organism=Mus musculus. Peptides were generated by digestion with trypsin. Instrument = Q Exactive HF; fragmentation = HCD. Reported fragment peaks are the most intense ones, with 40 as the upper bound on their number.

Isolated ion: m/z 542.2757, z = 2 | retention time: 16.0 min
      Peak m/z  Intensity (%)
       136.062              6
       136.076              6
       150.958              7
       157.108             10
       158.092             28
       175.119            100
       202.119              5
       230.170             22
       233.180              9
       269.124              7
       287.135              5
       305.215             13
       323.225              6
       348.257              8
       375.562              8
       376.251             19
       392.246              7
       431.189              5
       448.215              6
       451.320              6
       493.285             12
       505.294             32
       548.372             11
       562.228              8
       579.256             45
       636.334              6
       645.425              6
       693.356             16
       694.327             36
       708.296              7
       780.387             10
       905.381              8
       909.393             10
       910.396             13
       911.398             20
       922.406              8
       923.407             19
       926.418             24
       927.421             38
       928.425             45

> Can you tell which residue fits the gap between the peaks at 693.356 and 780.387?
The interval measures 87.031 and matches serine (S), residue mass 87.032.

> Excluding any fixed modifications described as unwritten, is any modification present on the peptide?
Yes. On the peptide: a TMTpro tag on the N-terminus.

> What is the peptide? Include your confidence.
[+304.2071]-AEMGSER
Probability correct: 99%
Other contenders: none found

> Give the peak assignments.
  175.119 y1
  448.215 y4
  579.256 y5
  708.296 y6
  376.251 b1
  505.294 b2
  636.334 b3
  693.356 b4
  780.387 b5
  157.108 y1-18
  158.092 y1-17
  287.135 y2-17
  431.189 y4-17
  562.228 y5-17
  348.257 a1
  305.215 tag ion

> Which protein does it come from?
Zinc finger protein Aiolos (Ikzf3, O08900), residues 245 to 251.

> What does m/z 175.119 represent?
m/z 175.119: y1, the last residue (R), charge 1+.

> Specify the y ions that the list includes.
y1, y4, y5 and y6.